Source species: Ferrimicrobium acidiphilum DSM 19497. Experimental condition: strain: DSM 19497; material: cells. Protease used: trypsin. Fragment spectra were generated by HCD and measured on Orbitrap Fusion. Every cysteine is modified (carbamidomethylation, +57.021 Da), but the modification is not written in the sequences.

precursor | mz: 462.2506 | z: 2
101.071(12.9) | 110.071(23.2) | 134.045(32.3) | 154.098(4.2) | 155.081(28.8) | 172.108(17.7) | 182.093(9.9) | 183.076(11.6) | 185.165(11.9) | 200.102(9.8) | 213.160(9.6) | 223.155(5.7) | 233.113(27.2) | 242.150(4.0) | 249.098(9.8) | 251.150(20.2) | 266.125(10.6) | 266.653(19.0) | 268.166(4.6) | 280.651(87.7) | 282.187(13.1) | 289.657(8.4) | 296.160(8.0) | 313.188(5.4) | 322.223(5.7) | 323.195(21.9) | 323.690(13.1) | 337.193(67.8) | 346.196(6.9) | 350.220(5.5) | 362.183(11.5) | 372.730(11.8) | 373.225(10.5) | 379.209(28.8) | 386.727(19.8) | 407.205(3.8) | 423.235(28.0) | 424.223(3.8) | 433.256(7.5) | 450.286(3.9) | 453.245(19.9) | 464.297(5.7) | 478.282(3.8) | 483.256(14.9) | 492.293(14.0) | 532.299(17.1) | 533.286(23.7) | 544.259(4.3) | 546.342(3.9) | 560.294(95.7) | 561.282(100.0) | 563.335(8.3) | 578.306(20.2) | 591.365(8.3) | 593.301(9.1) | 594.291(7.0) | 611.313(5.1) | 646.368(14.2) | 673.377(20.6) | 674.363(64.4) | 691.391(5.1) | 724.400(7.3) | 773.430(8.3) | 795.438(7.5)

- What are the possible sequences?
    QALQHLVD (99%)

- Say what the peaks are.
  134.045 -> y1; 233.113 -> y2; 346.196 -> y3; 483.256 -> y4; 611.313 -> y5; 724.400 -> y6; 795.438 -> y7; 200.102 -> b2; 313.188 -> b3; 578.306 -> b5; 289.657 -> b5++; 691.391 -> b6; 593.301 -> y5-H2O; 594.291 -> y5-NH3; 182.093 -> b2-H2O; 183.076 -> b2-NH3; 296.160 -> b3-NH3; 423.235 -> b4-H2O; 424.223 -> b4-NH3; 560.294 -> b5-H2O; 561.282 -> b5-NH3; 280.651 -> b5-H2O++; 673.377 -> b6-H2O; 674.363 -> b6-NH3; 337.193 -> b6-H2O++; 773.430 -> b7-NH3; 386.727 -> b7-H2O++; 101.071 -> a1; 172.108 -> a2; 453.245 -> precursor-H2O++; 185.165 -> int(LV-CO); 213.160 -> int(LV); 223.155 -> int(HL-CO); 242.150 -> int(LQ); 251.150 -> int(HL); 266.125 -> int(QH); 350.220 -> int(HLV); 379.209 -> int(LQH); 492.293 -> int(LQHL); 110.071 -> imm H